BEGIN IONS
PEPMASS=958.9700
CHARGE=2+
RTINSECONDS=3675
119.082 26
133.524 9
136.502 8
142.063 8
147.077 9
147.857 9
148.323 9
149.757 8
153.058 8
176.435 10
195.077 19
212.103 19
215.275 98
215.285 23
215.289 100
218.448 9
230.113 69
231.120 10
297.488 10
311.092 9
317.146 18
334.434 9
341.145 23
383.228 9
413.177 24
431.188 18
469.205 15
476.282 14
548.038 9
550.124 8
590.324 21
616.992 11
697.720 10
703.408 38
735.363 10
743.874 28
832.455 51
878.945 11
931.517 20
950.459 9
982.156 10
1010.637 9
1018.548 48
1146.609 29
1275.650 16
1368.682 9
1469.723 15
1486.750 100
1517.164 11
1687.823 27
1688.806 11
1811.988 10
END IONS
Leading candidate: TQSNPNEQSVELNRTSL (very high)
PTMs: none | Formula: C77H129N25O32 | Calculated monoisotopic mass: 1915.9235 Da | Mass error: +1.0 ppm | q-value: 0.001 | Termini: one end was not made by the enzyme | Order not fixed by the main ion series: T1-Q2, P5-N6, R14-L17
Peaks accounted for:
212.103,b2-H2O
230.113,b2
317.146,b3
341.145,int. PNE
413.177,b4-H2O
431.188,b4
469.205,int. PNEQ
476.282,y4
590.324,y5
703.408,y6
735.363,y13-NH3²⁺
743.874,y13²⁺
832.455,y7
931.517,y8
950.459,precursor-NH3²⁺
1018.548,y9
1146.609,y10
1275.650,y11
1469.723,y13-NH3
1486.750,y13
1687.823,y15

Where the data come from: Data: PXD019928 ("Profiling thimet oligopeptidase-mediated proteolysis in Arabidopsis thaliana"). The sample originates from Arabidopsis thaliana. Sample conditions: strain: Col-0; material: leaf (rosette); genotype: wild type; time: 6 weeks; extract: TCA/acetone extract, SCX peptide enrichment. The peptides result from digestion with trypsin. Instrument = Q Exactive HF-X.